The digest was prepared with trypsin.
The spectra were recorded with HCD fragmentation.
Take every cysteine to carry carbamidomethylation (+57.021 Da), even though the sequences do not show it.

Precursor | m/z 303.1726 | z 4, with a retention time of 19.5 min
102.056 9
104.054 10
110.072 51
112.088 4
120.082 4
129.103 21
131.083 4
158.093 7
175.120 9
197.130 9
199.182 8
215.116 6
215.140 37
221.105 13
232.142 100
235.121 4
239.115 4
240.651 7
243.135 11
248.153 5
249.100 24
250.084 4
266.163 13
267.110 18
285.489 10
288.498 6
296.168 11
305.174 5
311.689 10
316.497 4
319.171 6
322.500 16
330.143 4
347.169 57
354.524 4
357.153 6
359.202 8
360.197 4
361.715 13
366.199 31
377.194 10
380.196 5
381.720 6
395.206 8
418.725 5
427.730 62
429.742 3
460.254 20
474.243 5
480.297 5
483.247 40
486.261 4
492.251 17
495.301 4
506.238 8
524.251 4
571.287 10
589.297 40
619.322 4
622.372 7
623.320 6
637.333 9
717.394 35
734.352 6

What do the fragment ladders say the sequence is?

Converting the precursor at m/z 303.1726 (4+) to neutral mass gives 1208.661 Da.

y series, read from the C-terminus, beginning at water plus a proton (19.018):
y1 175.120: +156.102 = R
y2 232.142: +57.022 = G
y3 347.169: +115.027 = D
y4 460.254: +113.085 = L/I
y5 589.297: +129.043 = E
y6 717.394: +128.097 = K
Between the last y ion and the whole peptide (MH+): 492.27 = an open gap

Partial sequence: <492.27>KELDGR. L is written for L/I.

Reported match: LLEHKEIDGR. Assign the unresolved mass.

- LLEH: calculated 492.270, observed 492.27
The whole peptide comes to 1208.651 Da, against 1208.661 measured.

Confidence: confident
Fragment annotation: {"102.056": "E immonium", "110.072": "H immonium", "112.088": "R-NH3 immonium", "158.093": "y1-NH3", "175.120": "y1", "199.182": "a2", "215.116": "y2-NH3", "215.140": "internal LE-CO", "232.142": "y2", "239.115": "internal EH-CO", "243.135": "internal LE", "249.100": "internal EH-H2O", "266.163": "internal HK", "267.110": "internal EH", "285.489": "y7^3", "330.143": "y3-NH3", "347.169": "y3", "359.202": "y6^2", "366.199": "y9^3", "377.194": "internal EHK-H2O", "380.196": "internal LEH", "395.206": "internal EHK", "418.725": "y7-H2O^2", "427.730": "y7^2", "460.254": "y4", "483.247": "y8-H2O^2", "486.261": "internal KEID", "492.251": "y8^2", "524.251": "internal EHKE", "571.287": "y5-H2O", "589.297": "y5", "717.394": "y6"}